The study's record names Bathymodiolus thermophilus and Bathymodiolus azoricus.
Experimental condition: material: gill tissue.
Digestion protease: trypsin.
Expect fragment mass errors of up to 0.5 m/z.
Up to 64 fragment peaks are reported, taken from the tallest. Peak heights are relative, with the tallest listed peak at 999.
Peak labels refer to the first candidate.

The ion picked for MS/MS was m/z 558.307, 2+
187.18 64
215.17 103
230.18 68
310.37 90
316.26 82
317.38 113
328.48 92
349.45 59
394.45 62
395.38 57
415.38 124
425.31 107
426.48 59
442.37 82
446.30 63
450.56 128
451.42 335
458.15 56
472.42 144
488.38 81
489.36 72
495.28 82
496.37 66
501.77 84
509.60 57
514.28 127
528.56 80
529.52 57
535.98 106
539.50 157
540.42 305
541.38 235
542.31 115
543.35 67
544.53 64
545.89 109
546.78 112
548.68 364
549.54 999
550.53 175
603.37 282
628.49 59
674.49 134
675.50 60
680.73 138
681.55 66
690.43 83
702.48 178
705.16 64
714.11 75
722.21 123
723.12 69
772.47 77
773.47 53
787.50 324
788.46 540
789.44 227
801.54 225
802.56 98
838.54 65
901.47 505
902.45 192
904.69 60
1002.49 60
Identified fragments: 549.54 -> parent-H2O^2+ | 788.46 -> y7 | 901.47 -> y8 | 451.42 -> y8^2+ | 603.37 -> y5 | 789.44 -> y7 isotope | 902.45 -> y8 isotope | 674.49 -> y6 | 425.31 -> b4-NH3 | 215.17 -> b2 | 310.37 -> b3-H2O | 501.77 -> y9^2+ | 442.37 -> b4 | 495.28 -> b5-H2O | 488.38 -> y4 | 838.54 -> b8-NH3 | 187.18 -> a2 | 1002.49 -> y9 | 675.50 -> y6 isotope | 628.49 -> b6
Putative peptide: ITINADNLNK [near certain, 99%]
PTMs: none
Elemental formula: C47H82N14O17
Calculated monoisotopic mass: 1114.5982 Da
Share of listed intensity explained: 45%
Bonds covered: 6 of 9
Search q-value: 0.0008
Measured neutral mass: 1114.599 Da
Order not fixed by the main ion series: N7-K10